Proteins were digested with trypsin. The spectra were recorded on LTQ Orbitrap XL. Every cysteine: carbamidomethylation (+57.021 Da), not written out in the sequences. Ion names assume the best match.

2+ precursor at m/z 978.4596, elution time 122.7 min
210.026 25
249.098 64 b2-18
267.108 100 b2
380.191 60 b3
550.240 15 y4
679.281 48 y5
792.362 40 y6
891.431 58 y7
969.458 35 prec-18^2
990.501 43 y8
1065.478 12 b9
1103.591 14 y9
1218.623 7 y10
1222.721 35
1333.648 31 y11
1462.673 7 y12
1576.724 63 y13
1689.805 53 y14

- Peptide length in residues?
  The peptide has 16 residues.

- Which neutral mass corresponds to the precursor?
  It is 1954.905 Da, since (m/z − 1.00728) × 2 gives that value.

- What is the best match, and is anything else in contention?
  EHLNEDDIVVIECSQR
P(correct): 99%